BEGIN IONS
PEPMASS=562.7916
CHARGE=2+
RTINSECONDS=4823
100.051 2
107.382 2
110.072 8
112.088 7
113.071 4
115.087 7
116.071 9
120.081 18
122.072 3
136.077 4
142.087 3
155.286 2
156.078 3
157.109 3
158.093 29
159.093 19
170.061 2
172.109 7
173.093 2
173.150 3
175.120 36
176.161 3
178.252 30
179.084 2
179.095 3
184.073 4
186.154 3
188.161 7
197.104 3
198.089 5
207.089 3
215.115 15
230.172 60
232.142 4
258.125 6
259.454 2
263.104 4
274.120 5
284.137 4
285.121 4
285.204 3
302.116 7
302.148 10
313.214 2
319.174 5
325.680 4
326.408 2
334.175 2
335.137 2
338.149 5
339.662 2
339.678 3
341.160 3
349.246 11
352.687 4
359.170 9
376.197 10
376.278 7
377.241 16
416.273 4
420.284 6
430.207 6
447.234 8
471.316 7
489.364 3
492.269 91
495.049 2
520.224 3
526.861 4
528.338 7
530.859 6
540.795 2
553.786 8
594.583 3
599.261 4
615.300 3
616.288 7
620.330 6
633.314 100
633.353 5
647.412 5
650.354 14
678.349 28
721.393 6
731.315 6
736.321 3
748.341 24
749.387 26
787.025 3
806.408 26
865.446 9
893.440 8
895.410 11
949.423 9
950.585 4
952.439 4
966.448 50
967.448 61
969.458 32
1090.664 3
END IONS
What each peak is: y1 +R 175.120 | y2 +G 232.142 | y3 +S 319.174 | y4 +G 376.197 | y5 +A 447.234 | y6 +W 633.314 | y7 +D 748.341 | b1 +(tmt)-F 377.241 | b2 +D 492.269 | b3 +W 678.349 | b4 +A 749.387 | b5 +G 806.408 | b6 +S 893.440 | y1-H2O 157.109 | y1-NH3 158.093 | y2-NH3 215.115 | y3-NH3 302.148 | y4-NH3 359.170 | y5-NH3 430.207 | y6-H2O 615.300 | y6-NH3 616.288 | y7-NH3 731.315 | a1 349.246 | a3 650.354 | a4 721.393 | a6 865.446 | precursor-H2O^2+ 553.786 | internal WA 258.125 | internal DW-CO 274.120 | internal DW 302.116 | immonium R-NH3 112.088 | immonium F 120.081 | immonium W 159.093 | whole tag 230.172
Candidate: (tmt)-FDWAGSGR
Confidence in the match: 99%
Modified residues: a TMT 6/10/11-plex tag on the N-terminus
Formula: C48[13C]4H74N13[15N]O14
Calculated mass: 1123.5613 Da
Mass error: +6.5 ppm
Matched intensity: 60%
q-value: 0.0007
Protein match: O-acetylhomoserine/O-acetylserine sulfhydrylase (Dhaf_1146, B8G0Z0)
Location: 228-235
Observed mass: 1123.569 Da

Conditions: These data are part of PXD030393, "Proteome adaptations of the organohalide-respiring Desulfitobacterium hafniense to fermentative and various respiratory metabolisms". The material is from Desulfitobacterium hafniense DCB-2. The sample: strain: DCB-2; material: cells; extract: OFF-Gel peptide fraction; fraction: 08. Digestion: trypsin. Spectra from Orbitrap Fusion Lumos, fragmentation method HCD.